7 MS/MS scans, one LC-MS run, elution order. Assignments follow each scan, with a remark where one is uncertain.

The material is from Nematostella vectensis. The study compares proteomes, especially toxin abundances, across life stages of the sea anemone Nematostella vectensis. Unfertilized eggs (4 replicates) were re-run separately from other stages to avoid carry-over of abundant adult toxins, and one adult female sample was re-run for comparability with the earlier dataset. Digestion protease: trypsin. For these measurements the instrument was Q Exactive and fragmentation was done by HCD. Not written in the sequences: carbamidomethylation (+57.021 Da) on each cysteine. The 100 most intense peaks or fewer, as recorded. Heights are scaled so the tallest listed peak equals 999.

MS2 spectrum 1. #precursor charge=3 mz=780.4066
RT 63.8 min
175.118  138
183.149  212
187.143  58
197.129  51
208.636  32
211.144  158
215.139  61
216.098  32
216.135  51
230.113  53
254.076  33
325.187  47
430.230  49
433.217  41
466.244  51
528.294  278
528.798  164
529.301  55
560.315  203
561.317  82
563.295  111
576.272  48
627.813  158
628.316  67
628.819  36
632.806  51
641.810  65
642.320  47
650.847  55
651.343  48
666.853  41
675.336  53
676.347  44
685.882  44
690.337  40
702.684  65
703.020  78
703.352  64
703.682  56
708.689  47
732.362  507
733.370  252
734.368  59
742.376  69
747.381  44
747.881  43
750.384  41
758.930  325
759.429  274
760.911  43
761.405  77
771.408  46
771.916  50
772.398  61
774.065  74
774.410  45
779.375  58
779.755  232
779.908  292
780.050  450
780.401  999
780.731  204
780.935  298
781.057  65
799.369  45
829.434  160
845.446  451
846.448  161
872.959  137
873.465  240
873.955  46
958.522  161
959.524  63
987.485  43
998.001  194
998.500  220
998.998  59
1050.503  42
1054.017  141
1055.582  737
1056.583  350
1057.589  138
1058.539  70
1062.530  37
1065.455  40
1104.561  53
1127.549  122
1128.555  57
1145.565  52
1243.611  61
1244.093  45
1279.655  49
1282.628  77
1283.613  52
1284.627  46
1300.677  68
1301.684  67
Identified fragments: 175.118 y1+ +R; 560.315 y5+; 675.336 y6+ +D; 732.362 y7+ +G; 845.446 y8+ +I; 958.522 y9+ +L; 1055.582 y10+ +P; 528.294 y10++; 1279.655 y12+ +SH; 760.911 y15++ +GLA; 829.434 y16++ +H; 872.959 y17++ +S; 998.001 y19++ +SY; 215.139 b2+ +LT; 430.230 b4+ +QS; 987.485 b9+; 1058.539 b10+ +A; 1145.565 b11+ +S; 1282.628 b12+ +H; 641.810 b12++; 690.337 b13++ +P; 666.853 y13-H2O++; 197.129 b2-H2O+; 325.187 b3-H2O+; 576.272 b5-NH3+; 799.369 b7-H2O+; 1127.549 b11-H2O+; 632.806 b12-H2O++; 187.143 a2+; 774.065 prec-NH3+++; 183.149 int PL-CO; 211.144 int PL; 216.098 int QS; 230.113 int TQ; 528.798 y10++ isotope; 529.301 y10++ 2nd isotope; 561.317 y5+ isotope; 733.370 y7+ isotope; 734.368 y7+ 2nd isotope; 846.448 y8+ isotope; 873.465 y17++ isotope; 959.524 y9+ isotope; 998.500 y19++ isotope; 998.998 y19++ 2nd isotope; 1056.583 y10+ isotope; 1057.589 y10+ 2nd isotope; 1128.555 b11-H2O+ isotope
Proposed sequence: LTQSYSHGLASHPLIGDTVGQR as its M+2 isotope, probability 99%

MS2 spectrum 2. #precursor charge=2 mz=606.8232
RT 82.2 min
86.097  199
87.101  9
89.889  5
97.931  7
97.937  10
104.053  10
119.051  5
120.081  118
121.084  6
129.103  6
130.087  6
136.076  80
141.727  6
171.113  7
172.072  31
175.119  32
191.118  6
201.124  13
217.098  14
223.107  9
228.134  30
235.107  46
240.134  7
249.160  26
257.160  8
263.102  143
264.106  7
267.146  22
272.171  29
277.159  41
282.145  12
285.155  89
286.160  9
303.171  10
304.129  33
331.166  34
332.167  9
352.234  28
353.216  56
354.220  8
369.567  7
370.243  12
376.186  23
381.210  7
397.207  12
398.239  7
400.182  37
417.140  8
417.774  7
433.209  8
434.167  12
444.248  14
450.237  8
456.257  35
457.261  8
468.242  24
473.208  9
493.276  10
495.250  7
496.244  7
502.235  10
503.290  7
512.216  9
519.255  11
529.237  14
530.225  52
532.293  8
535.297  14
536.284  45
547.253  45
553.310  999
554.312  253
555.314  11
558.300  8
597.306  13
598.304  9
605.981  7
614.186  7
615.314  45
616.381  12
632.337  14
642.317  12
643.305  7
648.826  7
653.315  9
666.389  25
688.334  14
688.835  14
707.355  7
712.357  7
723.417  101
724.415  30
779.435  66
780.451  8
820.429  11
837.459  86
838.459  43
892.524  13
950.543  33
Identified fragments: 175.119 y1+ +R; 272.171 y2+ +P; 456.257 y4+ +P[+15.9949]A; 553.310 y5+ +P; 277.159 y5++; 666.389 y6+ +I; 723.417 y7+ +G; 837.459 y8+ +N; 950.543 y9+ +L; 263.102 b2+ +FD; 376.186 b3+ +L; 547.253 b5+ +NG; 536.284 y5-NH3+; 820.429 y8-NH3+; 473.208 b4-NH3+; 529.237 b5-H2O+; 530.225 b5-NH3+; 643.305 b6-NH3+; 235.107 a2+; 519.255 a5+; 171.113 int GI; 172.072 int NG; 228.134 int LN; 282.145 int PP[+15.9949]A; 285.155 int LNG; 398.239 int LNGI; 400.182 int DLNG; 86.097 Imm-L/I; 120.081 Imm-F; 87.101 Imm-L/I isotope; 121.084 Imm-F isotope; 264.106 b2+ isotope; 286.160 int LNG isotope; 457.261 y4+ isotope; 554.312 y5+ isotope; 555.314 y5+ 2nd isotope; 724.415 y7+ isotope; 838.459 y8+ isotope
Proposed sequence: FDLNGIPP[+15.9949]APR, probability 65%

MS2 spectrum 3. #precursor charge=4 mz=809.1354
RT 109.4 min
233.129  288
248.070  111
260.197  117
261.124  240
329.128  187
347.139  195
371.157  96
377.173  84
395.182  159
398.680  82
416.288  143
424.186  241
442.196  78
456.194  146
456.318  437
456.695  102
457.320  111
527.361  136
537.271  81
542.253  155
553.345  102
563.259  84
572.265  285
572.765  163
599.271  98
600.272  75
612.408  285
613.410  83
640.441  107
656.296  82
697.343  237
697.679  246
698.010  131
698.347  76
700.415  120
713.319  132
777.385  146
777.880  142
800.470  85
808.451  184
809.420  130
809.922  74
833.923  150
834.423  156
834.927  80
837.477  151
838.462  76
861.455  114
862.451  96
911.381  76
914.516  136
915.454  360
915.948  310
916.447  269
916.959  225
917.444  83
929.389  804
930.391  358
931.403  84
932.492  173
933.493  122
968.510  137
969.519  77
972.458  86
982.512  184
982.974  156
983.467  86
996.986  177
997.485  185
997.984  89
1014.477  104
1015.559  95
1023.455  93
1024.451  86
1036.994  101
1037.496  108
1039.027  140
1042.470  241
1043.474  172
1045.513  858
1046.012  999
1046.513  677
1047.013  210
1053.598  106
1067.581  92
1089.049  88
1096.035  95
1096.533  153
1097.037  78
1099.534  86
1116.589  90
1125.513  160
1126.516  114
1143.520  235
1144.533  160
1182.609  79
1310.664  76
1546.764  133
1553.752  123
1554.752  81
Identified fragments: 260.197 y2+ +LK; 416.288 y4+ +GV; 553.345 y5+ +H; 700.415 y6+ +F; 837.477 y7+ +H; 968.510 y8+ +M; 1067.581 y9+ +V; 1182.609 y10+ +D; 1310.664 y11+ +Q; 1553.752 y13+ +NE; 777.385 y13++; 833.923 y14++ +L; 915.454 y15++ +Y; 996.986 y16++ +Y; 1045.513 y17++ +P; 697.343 y17+++; 1096.035 y18++ +T; 395.182 b3+ +HAW; 542.253 b4+ +F; 599.271 b5+ +G; 656.296 b6+ +G; 713.319 b7+ +G; 929.389 b9+ +TD; 1042.470 b10+ +L; 1143.520 b11+ +T; 572.265 b11++; 1036.994 y17-NH3++; 377.173 b3-H2O+; 398.680 b8-H2O++; 911.381 b9-H2O+; 456.194 b9-H2O++; 1125.513 b11-H2O+; 563.259 b11-H2O++; 1014.477 a10+; 233.129 int PY-CO; 261.124 int PY; 424.186 int PYY; 537.271 int PYYL; 456.695 b9-H2O++ isotope; 572.765 b11++ isotope; 600.272 b5+ isotope; 697.679 y17+++ isotope; 698.010 y17+++ 2nd isotope; 698.347 y17+++ 3rd isotope; 777.880 y13++ isotope; 834.423 y14++ isotope; 834.927 y14++ 2nd isotope; 915.948 y15++ isotope; 916.447 y15++ 2nd isotope; 930.391 b9+ isotope; 931.403 b9+ 2nd isotope; 969.519 y8+ isotope; 997.485 y16++ isotope; 997.984 y16++ 2nd isotope; 1037.496 y17-NH3++ isotope; 1043.474 b10+ isotope; 1046.012 y17++ isotope; 1046.513 y17++ 2nd isotope; 1047.013 y17++ 3rd isotope; 1096.533 y18++ isotope; 1097.037 y18++ 2nd isotope; 1126.516 b11-H2O+ isotope; 1144.533 b11+ isotope; 1554.752 y13+ isotope
Proposed sequence: HAWFGGGTDLTPYYLNEQDVMHFHGVLK as its M+1 isotope, probability 99%

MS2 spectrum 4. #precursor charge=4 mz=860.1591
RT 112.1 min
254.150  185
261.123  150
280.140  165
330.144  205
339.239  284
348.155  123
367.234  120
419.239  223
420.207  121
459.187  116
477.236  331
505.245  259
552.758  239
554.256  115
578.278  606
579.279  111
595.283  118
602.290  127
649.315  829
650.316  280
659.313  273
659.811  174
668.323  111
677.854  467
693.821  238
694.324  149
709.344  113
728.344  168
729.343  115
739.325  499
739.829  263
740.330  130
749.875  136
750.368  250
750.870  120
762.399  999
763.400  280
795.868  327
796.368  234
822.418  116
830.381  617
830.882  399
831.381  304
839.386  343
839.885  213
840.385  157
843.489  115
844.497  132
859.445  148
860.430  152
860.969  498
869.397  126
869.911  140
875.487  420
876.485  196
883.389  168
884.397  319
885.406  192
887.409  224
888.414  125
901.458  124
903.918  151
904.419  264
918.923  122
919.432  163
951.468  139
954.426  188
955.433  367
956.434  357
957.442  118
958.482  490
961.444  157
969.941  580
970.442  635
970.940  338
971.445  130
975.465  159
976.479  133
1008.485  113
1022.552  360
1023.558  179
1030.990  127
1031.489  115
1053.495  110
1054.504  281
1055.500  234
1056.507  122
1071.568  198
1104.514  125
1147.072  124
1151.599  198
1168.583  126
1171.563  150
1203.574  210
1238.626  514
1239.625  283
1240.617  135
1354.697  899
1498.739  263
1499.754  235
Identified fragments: 420.207 y4+; 578.278 y6+ +TG; 649.315 y7+ +A; 762.399 y8+ +L; 875.487 y9+ +I; 1022.552 y10+ +F; 1151.599 y11+ +E; 1238.626 y12+ +S; 1498.739 y14+ +PY; 749.875 y14++; 280.140 b3+ +AAH; 595.283 b6+ +TVD; 904.419 b9+ +AHT; 975.465 b10+ +A; 1104.514 b11+ +E; 552.758 b11++; 1203.574 b12+ +V; 602.290 b12++; 659.313 b13++ +N; 739.325 b14++ +C; 795.868 b15++ +L; 839.386 b16++ +S; 969.941 b18++ +FN; 830.381 b16-H2O++; 903.918 b17-H2O++; 261.123 int PY; 330.144 int PYS-H2O; 348.155 int PYS; 477.236 int SEFI; 579.279 y6+ isotope; 650.316 y7+ isotope; 659.811 b13++ isotope; 739.829 b14++ isotope; 740.330 b14++ 2nd isotope; 763.400 y8+ isotope; 796.368 b15++ isotope; 830.882 b16-H2O++ isotope; 831.381 b16-H2O++ 2nd isotope; 839.885 b16++ isotope; 840.385 b16++ 2nd isotope; 876.485 y9+ isotope; 970.442 b18++ isotope; 970.940 b18++ 2nd isotope; 971.445 b18++ 3rd isotope; 1023.558 y10+ isotope; 1239.625 y12+ isotope; 1240.617 y12+ 2nd isotope; 1499.754 y14+ isotope
Proposed sequence: AAHTVDAHTAEVNCLSFNPYSEFILATGSADK as its M+1 isotope, probability 99%

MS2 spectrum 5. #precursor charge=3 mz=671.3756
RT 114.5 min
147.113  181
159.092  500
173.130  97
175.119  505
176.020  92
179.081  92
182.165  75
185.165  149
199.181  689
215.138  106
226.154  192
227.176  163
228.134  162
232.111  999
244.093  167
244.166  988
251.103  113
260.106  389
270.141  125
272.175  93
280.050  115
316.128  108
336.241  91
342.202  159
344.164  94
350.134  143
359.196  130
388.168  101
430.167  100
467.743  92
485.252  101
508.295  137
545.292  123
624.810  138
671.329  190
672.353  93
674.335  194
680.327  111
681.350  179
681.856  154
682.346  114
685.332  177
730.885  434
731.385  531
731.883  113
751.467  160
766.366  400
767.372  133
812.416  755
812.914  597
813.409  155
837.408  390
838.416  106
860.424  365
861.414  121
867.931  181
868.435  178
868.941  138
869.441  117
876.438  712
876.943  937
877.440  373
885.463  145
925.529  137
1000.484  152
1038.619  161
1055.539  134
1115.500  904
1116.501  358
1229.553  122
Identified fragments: 147.113 y1+ +K; 244.166 y2+ +P; 359.196 y3+ +D; 545.292 y5+ +SV; 674.335 y6+ +E; 860.424 y7+ +W; 925.529 b9+; 1038.619 b10+ +L; 226.154 y2-H2O+; 270.141 b3-H2O+; 159.092 Imm-W
Proposed sequence: SSLPKPTLTLIWESVDPK as its M+1 isotope, probability 90%

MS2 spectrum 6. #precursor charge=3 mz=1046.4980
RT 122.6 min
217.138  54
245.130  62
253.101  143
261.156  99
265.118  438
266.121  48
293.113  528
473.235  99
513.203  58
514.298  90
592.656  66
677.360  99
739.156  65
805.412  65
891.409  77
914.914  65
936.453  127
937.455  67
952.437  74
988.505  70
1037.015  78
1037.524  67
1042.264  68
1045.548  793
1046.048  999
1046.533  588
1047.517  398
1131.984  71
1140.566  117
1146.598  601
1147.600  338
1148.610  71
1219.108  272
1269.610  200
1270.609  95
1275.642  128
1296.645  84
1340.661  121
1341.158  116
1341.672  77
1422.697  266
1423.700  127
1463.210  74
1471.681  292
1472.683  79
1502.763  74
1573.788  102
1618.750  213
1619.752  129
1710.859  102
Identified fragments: 514.298 y4+; 677.360 y5+ +Y; 805.412 y6+ +Q; 936.453 y7+ +M; 1146.598 y9+ +PI; 1275.642 y10+ +E; 1502.763 y12+ +NL; 1573.788 y13+ +A; 1710.859 y14+ +H; 1340.661 y23++; 293.113 b2+ +YE; 513.203 b4+ +YG; 952.437 b9-H2O+; 265.118 a2+; 217.138 int IM-CO; 245.130 int IM; 266.121 a2+ isotope; 937.455 y7+ isotope; 1147.600 y9+ isotope; 1148.610 y9+ 2nd isotope; 1341.158 y23++ isotope
Proposed sequence: YEYGSTGVLEYYHANLEPIMQYPELR as its M+2 isotope, probability 90%

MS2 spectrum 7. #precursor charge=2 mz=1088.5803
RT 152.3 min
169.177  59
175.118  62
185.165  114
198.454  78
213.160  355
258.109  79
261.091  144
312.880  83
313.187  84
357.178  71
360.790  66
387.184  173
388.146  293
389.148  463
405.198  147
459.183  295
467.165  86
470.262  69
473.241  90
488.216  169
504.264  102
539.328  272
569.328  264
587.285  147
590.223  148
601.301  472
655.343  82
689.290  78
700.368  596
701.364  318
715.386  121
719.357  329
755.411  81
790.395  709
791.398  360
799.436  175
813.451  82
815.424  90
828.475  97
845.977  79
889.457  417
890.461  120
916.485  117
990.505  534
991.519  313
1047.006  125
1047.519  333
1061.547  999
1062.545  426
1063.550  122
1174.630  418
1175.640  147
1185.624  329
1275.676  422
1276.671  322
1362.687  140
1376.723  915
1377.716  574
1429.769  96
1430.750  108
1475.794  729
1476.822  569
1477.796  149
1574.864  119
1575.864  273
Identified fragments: 405.198 y3+ +EEK; 504.264 y4+ +V; 719.357 y6+ +NT; 790.395 y7+ +A; 889.457 y8+ +V; 990.505 y9+ +T; 1061.547 y10+ +A; 1174.630 y11+ +L; 1275.676 y12+ +T; 1376.723 y13+ +T; 1475.794 y14+ +V; 1574.864 y15+ +V; 916.485 y17++ +EQ; 213.160 b2+ +LV; 473.241 b4+ +ME; 601.301 b5+ +Q; 700.368 b6+ +V; 799.436 b7+ +V; 387.184 y3-H2O+; 185.165 a2+; 258.109 int EQ; 261.091 int ME; 357.178 int EQV; 389.148 int MEQ; 488.216 int VMEQ; 791.398 y7+ isotope; 890.461 y8+ isotope; 1062.545 y10+ isotope; 1063.550 y10+ 2nd isotope; 1175.640 y11+ isotope; 1276.671 y12+ isotope; 1377.716 y13+ isotope; 1575.864 y15+ isotope
Proposed sequence: LVMEQVVTTLATVANTVEEK as its M+1 isotope, probability 99%